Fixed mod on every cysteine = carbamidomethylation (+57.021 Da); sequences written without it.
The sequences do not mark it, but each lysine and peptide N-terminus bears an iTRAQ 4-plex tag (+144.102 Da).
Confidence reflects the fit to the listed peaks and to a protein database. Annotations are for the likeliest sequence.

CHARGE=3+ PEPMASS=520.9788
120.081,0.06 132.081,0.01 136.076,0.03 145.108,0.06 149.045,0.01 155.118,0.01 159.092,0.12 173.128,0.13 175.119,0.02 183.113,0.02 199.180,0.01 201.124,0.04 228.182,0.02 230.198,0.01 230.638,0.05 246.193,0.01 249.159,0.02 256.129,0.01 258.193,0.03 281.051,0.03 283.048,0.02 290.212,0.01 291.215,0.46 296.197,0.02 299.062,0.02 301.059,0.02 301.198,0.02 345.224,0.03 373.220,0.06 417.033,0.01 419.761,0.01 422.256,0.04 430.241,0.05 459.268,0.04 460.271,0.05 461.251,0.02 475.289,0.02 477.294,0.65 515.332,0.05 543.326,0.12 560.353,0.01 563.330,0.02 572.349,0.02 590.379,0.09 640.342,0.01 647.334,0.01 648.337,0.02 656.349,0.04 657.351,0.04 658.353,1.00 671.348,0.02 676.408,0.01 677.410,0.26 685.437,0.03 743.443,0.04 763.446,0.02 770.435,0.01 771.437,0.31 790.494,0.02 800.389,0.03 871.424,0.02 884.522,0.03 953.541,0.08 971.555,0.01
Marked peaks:
145.108  intact tag
159.092  imm. W
173.128  int. IS-28
183.113  int. IS-18
201.124  int. IS
230.198  a1
230.638  y2-17^2
258.193  b1
291.215  y1
345.224  a2
373.220  b2
430.241  b3
460.271  y2-17
477.294  y2
515.332  a4
543.326  b4
590.379  y3
640.342  b5-18
658.353  b5
677.410  y4
743.443  a6
771.437  b6
790.494  y5
884.522  b7
953.541  b8-18
971.555  b8
Likeliest peptide: LDGLDLISIWK [confident, 99%]
PTMs: only the fixed ones
Calculated mass: 1559.9167 Da
Precursor error: -1.3 ppm
Explained intensity: 82%
Cleavages seen: 10 of 10
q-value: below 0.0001

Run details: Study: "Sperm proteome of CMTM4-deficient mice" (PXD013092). The sample derives from Mus musculus. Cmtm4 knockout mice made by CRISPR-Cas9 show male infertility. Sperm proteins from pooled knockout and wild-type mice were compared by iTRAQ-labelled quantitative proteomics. Digestion of the proteins employed trypsin. These spectra were measured on Q Exactive.